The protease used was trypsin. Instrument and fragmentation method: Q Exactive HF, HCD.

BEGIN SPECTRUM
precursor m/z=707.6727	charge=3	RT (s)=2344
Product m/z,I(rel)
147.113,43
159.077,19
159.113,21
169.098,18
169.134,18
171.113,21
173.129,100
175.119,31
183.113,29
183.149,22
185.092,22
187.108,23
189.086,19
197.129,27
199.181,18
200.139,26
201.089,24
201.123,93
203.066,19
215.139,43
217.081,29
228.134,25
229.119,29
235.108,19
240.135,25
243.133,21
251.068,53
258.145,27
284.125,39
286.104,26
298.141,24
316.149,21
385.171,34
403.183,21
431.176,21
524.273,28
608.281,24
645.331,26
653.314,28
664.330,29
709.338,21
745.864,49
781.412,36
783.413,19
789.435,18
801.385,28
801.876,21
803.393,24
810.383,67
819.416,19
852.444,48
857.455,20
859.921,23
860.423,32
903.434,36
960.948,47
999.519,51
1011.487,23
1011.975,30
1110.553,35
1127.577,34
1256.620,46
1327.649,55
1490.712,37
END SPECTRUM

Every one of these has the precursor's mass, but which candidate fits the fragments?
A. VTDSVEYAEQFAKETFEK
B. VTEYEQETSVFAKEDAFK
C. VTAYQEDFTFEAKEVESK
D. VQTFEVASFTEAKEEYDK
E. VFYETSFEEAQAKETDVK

A
Ion matches (b and y): 19 for A, 5 for B, 4 for C, 5 for D and 2 for E.

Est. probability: 0.99
Assigned peaks: 147.113 is y1, 159.113 is internal SV-28, 169.098 is internal SV-18, 173.129 is a2, 183.113 is b2-18, 187.108 is internal SV, 189.086 is internal TD-28, 200.139 is internal AK, 201.089 is internal AE, 201.123 is b2, 203.066 is internal DS, 217.081 is internal TD, 229.119 is internal VE, 235.108 is internal YA, 258.145 is y2-18, 298.141 is b3-18, 316.149 is b3, 385.171 is b4-18, 403.183 is b4, 431.176 is internal DSVE, 524.273 is y4, 653.314 is y5, 664.330 is y11^2, 745.864 is y12^2, 781.412 is y6, 801.385 is y13-18^2, 801.876 is y13-17^2, 810.383 is y13^2, 852.444 is y7, 859.921 is y14^2, 860.423 is y14^2 M+1, 903.434 is y15^2, 960.948 is y16^2, 999.519 is y8, 1110.553 is y9-17, 1127.577 is y9, 1256.620 is y10, 1327.649 is y11, 1490.712 is y12